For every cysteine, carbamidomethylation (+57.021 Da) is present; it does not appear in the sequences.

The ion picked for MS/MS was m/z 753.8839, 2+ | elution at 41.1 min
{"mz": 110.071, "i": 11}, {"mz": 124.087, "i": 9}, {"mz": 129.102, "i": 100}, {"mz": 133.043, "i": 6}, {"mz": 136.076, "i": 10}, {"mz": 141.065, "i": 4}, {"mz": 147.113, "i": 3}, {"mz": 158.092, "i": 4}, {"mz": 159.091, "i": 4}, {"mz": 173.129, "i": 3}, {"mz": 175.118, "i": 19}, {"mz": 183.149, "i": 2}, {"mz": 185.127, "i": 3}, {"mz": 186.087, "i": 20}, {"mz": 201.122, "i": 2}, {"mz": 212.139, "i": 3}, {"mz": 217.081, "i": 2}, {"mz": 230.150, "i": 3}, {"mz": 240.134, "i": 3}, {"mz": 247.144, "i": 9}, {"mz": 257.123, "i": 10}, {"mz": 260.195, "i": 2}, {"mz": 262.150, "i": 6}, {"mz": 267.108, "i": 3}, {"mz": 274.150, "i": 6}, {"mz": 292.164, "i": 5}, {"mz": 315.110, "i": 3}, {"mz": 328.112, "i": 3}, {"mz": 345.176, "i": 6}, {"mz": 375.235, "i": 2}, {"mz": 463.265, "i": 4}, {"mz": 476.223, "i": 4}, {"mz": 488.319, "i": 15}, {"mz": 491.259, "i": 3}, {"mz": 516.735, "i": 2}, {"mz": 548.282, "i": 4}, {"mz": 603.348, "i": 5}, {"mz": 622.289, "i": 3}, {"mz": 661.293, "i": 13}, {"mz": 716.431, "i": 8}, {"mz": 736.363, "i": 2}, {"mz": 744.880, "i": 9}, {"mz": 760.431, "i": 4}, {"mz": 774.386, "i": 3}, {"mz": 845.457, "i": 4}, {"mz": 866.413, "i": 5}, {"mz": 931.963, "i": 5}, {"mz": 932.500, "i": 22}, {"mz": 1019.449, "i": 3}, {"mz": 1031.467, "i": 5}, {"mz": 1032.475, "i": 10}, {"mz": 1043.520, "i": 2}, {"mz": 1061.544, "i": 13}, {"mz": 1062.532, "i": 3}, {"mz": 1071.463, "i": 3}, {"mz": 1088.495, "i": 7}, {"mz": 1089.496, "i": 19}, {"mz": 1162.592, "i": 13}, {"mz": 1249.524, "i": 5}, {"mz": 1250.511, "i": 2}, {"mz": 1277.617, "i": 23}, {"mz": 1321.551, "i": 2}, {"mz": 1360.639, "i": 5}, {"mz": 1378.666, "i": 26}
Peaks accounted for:
* 175.118 = y1+
* 262.150 = y2+
* 375.235 = y3+
* 488.319 = y4+
* 603.348 = y5+
* 716.431 = y6+
* 932.500 = y8+
* 1061.544 = y9+
* 1162.592 = y10+
* 1277.617 = y11+
* 1378.666 = y12+
* 230.150 = b2+
* 345.176 = b3+
* 1019.449 = b9+
* 158.092 = y1-NH3+
* 212.139 = b2-H2O+
* 744.880 = precursor-H2O++
Best match: KTDTESELDLISR [0.99]
Modifications: none
Elemental formula: C62H107N17O26
Monoisotopic mass: 1505.7573 Da
Error: -2.7 ppm
Bonds covered: 11 of 12
Protein match: C-1-tetrahydrofolate synthase, cytoplasmic (MTHFD1, P11586)
Protein's organism: Homo sapiens
Order taken from the database: S6-E7
Another precursor seems to contribute: ANACGPCIGQWDR [z=2] - b2+ 186.087, b3+ 257.123, y3+ 476.223, y6+ 774.386, y8+ 1031.467, y9+ 1088.495

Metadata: Sampled organism(s): Homo sapiens. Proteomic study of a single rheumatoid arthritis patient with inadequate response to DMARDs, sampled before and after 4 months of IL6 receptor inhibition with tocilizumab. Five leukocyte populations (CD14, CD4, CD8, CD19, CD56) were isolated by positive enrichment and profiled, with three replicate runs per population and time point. Recorded for this sample: clinical group: rheumatoid arthritis; material: CD14+ monocytes; treatment: tocilizumab; time: 4 months; method: LC-MS/MS Q Exactive. Ions fragmented via HCD.